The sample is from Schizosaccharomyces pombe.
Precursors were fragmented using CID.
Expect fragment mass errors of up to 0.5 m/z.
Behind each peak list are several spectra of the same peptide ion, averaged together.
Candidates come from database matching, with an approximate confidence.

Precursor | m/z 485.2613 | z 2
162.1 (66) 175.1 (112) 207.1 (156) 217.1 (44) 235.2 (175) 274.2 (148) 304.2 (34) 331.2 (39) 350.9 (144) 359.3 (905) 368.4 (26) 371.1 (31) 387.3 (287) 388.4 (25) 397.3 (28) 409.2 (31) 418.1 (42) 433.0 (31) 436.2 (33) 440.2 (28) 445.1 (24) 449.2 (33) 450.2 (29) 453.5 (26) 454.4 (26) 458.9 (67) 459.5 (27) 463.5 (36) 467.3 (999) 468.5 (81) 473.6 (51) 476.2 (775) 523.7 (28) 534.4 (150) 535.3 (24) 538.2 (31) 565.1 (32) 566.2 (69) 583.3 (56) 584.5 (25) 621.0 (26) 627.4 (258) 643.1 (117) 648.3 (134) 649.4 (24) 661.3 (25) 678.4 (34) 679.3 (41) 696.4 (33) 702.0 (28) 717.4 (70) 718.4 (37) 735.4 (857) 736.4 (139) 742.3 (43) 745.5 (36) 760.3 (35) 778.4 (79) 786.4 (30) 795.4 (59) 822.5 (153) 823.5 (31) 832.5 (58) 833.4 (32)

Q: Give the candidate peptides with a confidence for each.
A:
1. FSSNFLVR [secure, 99%]

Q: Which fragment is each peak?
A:
* 175.1 = y1
* 207.1 = a2
* 217.1 = b2-H2O
* 235.2 = b2
* 274.2 = y2
* 304.2 = b3-H2O
* 359.3 = y6-H2O++
* 387.3 = y3
* 388.4 = y3 M+1
* 418.1 = b4-H2O
* 436.2 = b4
* 476.2 = p-H2O++
* 534.4 = y4
* 535.3 = y4 M+1
* 566.2 = b5-NH3
* 583.3 = b5
* 648.3 = y5
* 649.4 = y5 M+1
* 678.4 = b6-H2O
* 679.3 = b6-NH3
* 696.4 = b6
* 717.4 = y6-H2O
* 735.4 = y6
* 736.4 = y6 M+1
* 778.4 = b7-NH3
* 795.4 = b7
* 822.5 = y7
* 823.5 = y7 M+1

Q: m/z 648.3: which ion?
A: mz=648.3; ion=y5; description=the last 5 residues (NFLVR), charge 1+

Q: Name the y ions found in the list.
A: y1, y2, y3, y4, y5, y6 and y7.